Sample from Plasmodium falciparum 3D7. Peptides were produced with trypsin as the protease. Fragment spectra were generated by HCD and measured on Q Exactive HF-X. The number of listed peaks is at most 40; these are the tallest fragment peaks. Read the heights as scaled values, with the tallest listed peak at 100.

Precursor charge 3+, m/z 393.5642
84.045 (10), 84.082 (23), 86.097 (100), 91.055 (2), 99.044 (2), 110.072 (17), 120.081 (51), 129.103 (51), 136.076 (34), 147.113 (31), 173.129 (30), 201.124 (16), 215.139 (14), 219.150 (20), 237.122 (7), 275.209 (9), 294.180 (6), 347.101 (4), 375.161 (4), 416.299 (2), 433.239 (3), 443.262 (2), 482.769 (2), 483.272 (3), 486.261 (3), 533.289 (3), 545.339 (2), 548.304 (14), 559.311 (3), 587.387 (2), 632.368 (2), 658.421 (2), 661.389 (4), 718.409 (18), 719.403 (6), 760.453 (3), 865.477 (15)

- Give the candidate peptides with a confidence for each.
  LTVFGIGSEKK
Match probability: 0.99
Alternative assignments: none found

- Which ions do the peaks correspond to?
  84.045	imm E-H2O
84.082	imm K-NH3
86.097	imm L/I
120.081	imm F
129.103	y1-H2O
147.113	y1
173.129	int. TV-CO
201.124	int. TV
215.139	b2
275.209	y2
433.239	y8 2+
443.262	b4-H2O
482.769	y9 2+
548.304	y5
661.389	y6
718.409	y7
865.477	y8

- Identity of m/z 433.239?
  The peak at m/z 433.239 belongs to y8 2+, i.e. the last 8 residues (FGIGSEKK), charge 2+.

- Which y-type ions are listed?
  y1, y2, y5, y6, y7, y8 and y9.

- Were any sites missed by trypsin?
  n = 1; after K10.

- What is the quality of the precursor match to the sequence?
  The expected m/z is 393.5642, making the error +0.1 ppm.